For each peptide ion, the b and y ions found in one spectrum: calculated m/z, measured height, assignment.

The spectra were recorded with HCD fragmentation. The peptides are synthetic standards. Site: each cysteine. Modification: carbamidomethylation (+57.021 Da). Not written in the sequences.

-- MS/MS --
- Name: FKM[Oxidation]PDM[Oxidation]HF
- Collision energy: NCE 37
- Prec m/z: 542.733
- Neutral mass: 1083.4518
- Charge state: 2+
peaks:
#1 mass=276.171;height=100 b2
#2 mass=662.260;height=81 y5
#3 mass=303.145;height=68 y2
#4 mass=450.181;height=46 y3
#5 mass=423.206;height=26 b3
#6 mass=166.086;height=22 y1
#7 mass=809.296;height=16 y6
#8 mass=565.208;height=14 y4
#9 mass=635.286;height=7 b5
#10 mass=331.634;height=5 y5++

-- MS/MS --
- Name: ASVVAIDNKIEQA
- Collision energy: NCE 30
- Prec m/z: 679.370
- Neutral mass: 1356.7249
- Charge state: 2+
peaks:
#1 mass=1001.526;height=100 y9
#2 mass=258.145;height=80 b3
#3 mass=930.489;height=80 y8
#4 mass=817.405;height=70 y7
#5 mass=357.213;height=60 b4
#6 mass=428.250;height=46 b5
#7 mass=1011.583;height=41 b10
#8 mass=1140.626;height=39 b11
#9 mass=218.114;height=37 y2
#10 mass=702.378;height=32 y6
#11 mass=1100.595;height=30 y10
#12 mass=159.076;height=16 b2
#13 mass=588.335;height=12 y5
#14 mass=347.156;height=12 y3
#15 mass=656.361;height=11 b7
#16 mass=898.499;height=10 b9
#17 mass=541.334;height=6 b6
#18 mass=465.748;height=5 y8++
#19 mass=570.817;height=5 b11++
#20 mass=460.240;height=4 y4

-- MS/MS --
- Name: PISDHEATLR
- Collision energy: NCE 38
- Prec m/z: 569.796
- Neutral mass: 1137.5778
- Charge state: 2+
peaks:
#1 mass=928.448;height=100 y8
#2 mass=726.389;height=87 y6
#3 mass=460.288;height=62 y4
#4 mass=363.698;height=57 y6++
#5 mass=589.330;height=55 y5
#6 mass=464.728;height=52 y8++
#7 mass=175.119;height=50 y1
#8 mass=211.144;height=39 b2
#9 mass=521.270;height=22 y9++
#10 mass=1041.532;height=20 y9
#11 mass=841.416;height=18 y7
#12 mass=421.212;height=14 y7++
#13 mass=413.203;height=13 b4
#14 mass=389.251;height=13 y3
#15 mass=298.176;height=12 b3
#16 mass=288.203;height=8 y2
#17 mass=550.262;height=4 b5
#18 mass=679.305;height=3 b6
#19 mass=426.198;height=2 b8++
#20 mass=375.674;height=1 b7++
#21 mass=750.342;height=1 b7
#22 mass=851.389;height=1 b8
#23 mass=964.473;height=1 b9
#24 mass=275.635;height=1 b5++

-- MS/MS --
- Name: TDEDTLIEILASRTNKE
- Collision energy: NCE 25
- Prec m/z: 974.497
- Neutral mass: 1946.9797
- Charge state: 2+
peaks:
#1 mass=1160.627;height=100 y10
#2 mass=918.500;height=79 y8
#3 mass=805.416;height=76 y7
#4 mass=1273.711;height=64 y11
#5 mass=866.460;height=61 y15++
#6 mass=675.283;height=56 b6
#7 mass=1031.584;height=54 y9
#8 mass=734.379;height=49 y6
#9 mass=744.425;height=44 y13++
#10 mass=917.410;height=38 b8
#11 mass=788.367;height=36 b7
#12 mass=1030.494;height=32 b9
#13 mass=1143.578;height=24 b10
#14 mass=562.199;height=21 b5
#15 mass=900.971;height=18 b16++
#16 mass=461.151;height=17 b4
#17 mass=276.155;height=15 y2
#18 mass=1386.795;height=13 y12
#19 mass=801.938;height=12 y14++
#20 mass=1214.615;height=10 b11
#21 mass=1457.748;height=10 b13
#22 mass=491.246;height=9 y4
#23 mass=390.198;height=8 y3
#24 mass=346.124;height=8 b3
#25 mass=217.082;height=7 b2
#26 mass=1487.843;height=7 y13
#27 mass=693.901;height=6 y12++
#28 mass=923.973;height=5 y16++
#29 mass=1672.839;height=5 b15
#30 mass=637.359;height=5 y11++
#31 mass=148.060;height=5 y1

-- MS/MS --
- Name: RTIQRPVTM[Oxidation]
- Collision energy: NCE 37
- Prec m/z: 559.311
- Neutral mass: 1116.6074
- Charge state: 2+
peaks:
#1 mass=476.788;height=100 b8++
#2 mass=328.204;height=89 b5++
#3 mass=267.101;height=81 y2
#4 mass=166.053;height=62 y1
#5 mass=499.299;height=59 b4
#6 mass=371.240;height=56 b3
#7 mass=426.264;height=44 b7++
#8 mass=463.222;height=31 y4
#9 mass=655.400;height=27 b5
#10 mass=961.514;height=24 y8
#11 mass=860.466;height=17 y7
#12 mass=747.382;height=15 y6
#13 mass=752.453;height=13 b6
#14 mass=258.156;height=12 b2
#15 mass=952.569;height=11 b8
#16 mass=250.153;height=6 b4++

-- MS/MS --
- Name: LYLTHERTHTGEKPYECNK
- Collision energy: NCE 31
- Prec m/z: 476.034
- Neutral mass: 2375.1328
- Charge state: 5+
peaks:
#1 mass=662.974;height=100 y16+++
#2 mass=629.292;height=47 y15+++
#3 mass=405.676;height=34 y6++
#4 mass=810.345;height=31 y6
#5 mass=147.113;height=27 y1
#6 mass=277.155;height=20 b2
#7 mass=550.229;height=18 y4
#8 mass=583.606;height=17 y14+++
#9 mass=700.669;height=16 y17+++
#10 mass=613.280;height=13 y10++
#11 mass=522.939;height=12 b13+++
#12 mass=713.292;height=10 y5
#13 mass=576.301;height=10 b9++
#14 mass=421.186;height=9 y3
#15 mass=540.591;height=9 y13+++
#16 mass=480.241;height=7 b12+++
#17 mass=261.156;height=6 y2

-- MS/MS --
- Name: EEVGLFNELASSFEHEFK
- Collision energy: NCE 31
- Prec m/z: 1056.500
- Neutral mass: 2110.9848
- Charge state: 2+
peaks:
#1 mass=1081.495;height=100 y9
#2 mass=1437.664;height=95 y12
#3 mass=1010.458;height=92 y8
#4 mass=1584.733;height=84 y13
#5 mass=1194.579;height=73 y10
#6 mass=259.092;height=57 b2
#7 mass=560.283;height=44 y4
#8 mass=1323.622;height=40 y11
#9 mass=877.923;height=34 y15++
#10 mass=923.426;height=32 y7
#11 mass=927.457;height=32 y16++
#12 mass=528.266;height=30 b5
#13 mass=415.182;height=30 b4
#14 mass=294.181;height=22 y2
#15 mass=1754.838;height=20 y15
#16 mass=836.394;height=20 y6
#17 mass=792.870;height=19 y13++
#18 mass=358.161;height=18 b3
#19 mass=689.325;height=17 y5
#20 mass=423.224;height=16 y3
#21 mass=918.420;height=11 b8
#22 mass=147.113;height=11 y1
#23 mass=675.335;height=10 b6
#24 mass=849.412;height=9 y14++
#25 mass=1697.817;height=9 y14
#26 mass=1102.542;height=8 b10
#27 mass=719.336;height=7 y12++
#28 mass=1031.504;height=6 b9
#29 mass=789.378;height=6 b7
#30 mass=662.314;height=5 y11++

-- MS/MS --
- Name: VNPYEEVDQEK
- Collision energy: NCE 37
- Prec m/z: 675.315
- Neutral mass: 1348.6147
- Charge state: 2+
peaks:
#1 mass=876.395;height=100 y7
#2 mass=519.241;height=92 y4
#3 mass=1039.458;height=74 y8
#4 mass=214.119;height=74 b2
#5 mass=618.309;height=63 y5
#6 mass=747.352;height=62 y6
#7 mass=1136.511;height=43 y9
#8 mass=404.214;height=38 y3
#9 mass=276.155;height=26 y2
#10 mass=568.759;height=24 y9++
#11 mass=147.113;height=21 y1
#12 mass=520.233;height=18 y8++
#13 mass=311.171;height=4 b3
#14 mass=732.320;height=2 b6
#15 mass=1250.554;height=1 y10

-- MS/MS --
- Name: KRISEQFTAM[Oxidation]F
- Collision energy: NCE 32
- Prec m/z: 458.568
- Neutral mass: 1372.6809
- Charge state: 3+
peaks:
#1 mass=166.086;height=100 y1
#2 mass=531.291;height=49 b9++
#3 mass=495.772;height=25 b8++
#4 mass=742.421;height=23 b6
#5 mass=614.362;height=21 b5
#6 mass=445.248;height=16 b7++
#7 mass=889.489;height=12 b7
#8 mass=371.714;height=12 b6++
#9 mass=313.122;height=11 y2
#10 mass=1061.574;height=9 b9
#11 mass=307.685;height=7 b5++
#12 mass=285.203;height=5 b2
#13 mass=485.319;height=3 b4
#14 mass=398.287;height=3 b3

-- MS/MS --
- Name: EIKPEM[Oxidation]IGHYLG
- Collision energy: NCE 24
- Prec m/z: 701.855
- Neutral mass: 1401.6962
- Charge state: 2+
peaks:
#1 mass=1032.482;height=100 y9
#2 mass=607.797;height=79 b10++
#3 mass=664.339;height=77 b11++
#4 mass=580.792;height=48 y10++
#5 mass=526.266;height=25 b9++
#6 mass=637.334;height=24 y11++
#7 mass=352.187;height=11 y3
#8 mass=546.267;height=9 y5
#9 mass=1051.524;height=8 b9
#10 mass=243.134;height=8 b2
#11 mass=371.229;height=7 b3
#12 mass=489.246;height=7 y4
#13 mass=659.351;height=6 y6
#14 mass=1160.577;height=6 y10
#15 mass=189.123;height=5 y2

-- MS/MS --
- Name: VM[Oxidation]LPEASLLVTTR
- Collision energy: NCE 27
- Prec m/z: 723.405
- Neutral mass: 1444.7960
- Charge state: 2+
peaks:
#1 mass=1086.615;height=100 y10
#2 mass=247.111;height=53 b2
#3 mass=360.195;height=28 b3
#4 mass=1199.699;height=27 y11
#5 mass=600.353;height=21 y11++
#6 mass=543.811;height=16 y10++
#7 mass=789.483;height=8 y7
#8 mass=860.520;height=6 y8
#9 mass=377.214;height=6 y3
#10 mass=989.563;height=5 y9
#11 mass=589.367;height=4 y5
#12 mass=476.283;height=3 y4
#13 mass=702.451;height=2 y6
#14 mass=657.328;height=2 b6
#15 mass=1069.596;height=2 b10
#16 mass=673.871;height=2 y12++
#17 mass=276.167;height=1 y2
#18 mass=970.528;height=1 b9
#19 mass=175.119;height=1 y1
#20 mass=586.291;height=1 b5
#21 mass=857.444;height=1 b8
#22 mass=744.360;height=1 b7
#23 mass=457.248;height=1 b4

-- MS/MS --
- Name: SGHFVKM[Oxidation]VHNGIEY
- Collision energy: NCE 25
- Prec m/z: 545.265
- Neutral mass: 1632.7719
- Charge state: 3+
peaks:
#1 mass=182.081;height=100 y1
#2 mass=726.856;height=58 b13++
#3 mass=662.335;height=30 b12++
#4 mass=605.793;height=12 b11++
#5 mass=282.120;height=4 b3
#6 mass=528.257;height=4 b5
#7 mass=311.124;height=3 y2
#8 mass=577.282;height=3 b10++
#9 mass=429.188;height=3 b4
#10 mass=520.261;height=2 b9++
#11 mass=402.197;height=1 b7++
#12 mass=676.837;height=1 y11++

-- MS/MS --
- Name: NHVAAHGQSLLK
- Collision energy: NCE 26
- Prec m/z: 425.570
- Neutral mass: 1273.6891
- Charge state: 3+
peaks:
#1 mass=512.301;height=100 y10++
#2 mass=147.113;height=81 y1
#3 mass=252.109;height=76 b2
#4 mass=451.715;height=75 b9++
#5 mass=645.393;height=65 y6
#6 mass=508.257;height=36 b10++
#7 mass=391.730;height=31 y7++
#8 mass=493.252;height=29 b5
#9 mass=260.197;height=26 y2
#10 mass=462.767;height=26 y9++
#11 mass=408.199;height=16 b8++
#12 mass=351.178;height=16 b3
#13 mass=315.659;height=15 b6++
#14 mass=422.215;height=14 b4
#15 mass=853.489;height=12 y8
#16 mass=427.248;height=12 y8++

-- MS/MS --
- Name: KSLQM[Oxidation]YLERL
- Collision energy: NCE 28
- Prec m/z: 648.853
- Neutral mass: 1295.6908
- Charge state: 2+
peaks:
#1 mass=1168.603;height=100 y9
#2 mass=840.428;height=67 y6
#3 mass=968.487;height=64 y7
#4 mass=693.393;height=59 y5
#5 mass=583.305;height=55 b9++
#6 mass=1081.571;height=53 y8
#7 mass=288.203;height=38 y2
#8 mass=417.246;height=32 y3
#9 mass=216.134;height=32 b2
#10 mass=530.330;height=30 y4
#11 mass=1009.502;height=18 b8
#12 mass=329.218;height=18 b3
#13 mass=880.460;height=14 b7
#14 mass=132.102;height=13 y1
#15 mass=484.747;height=11 y7++
#16 mass=541.289;height=9 y8++
#17 mass=457.277;height=9 b4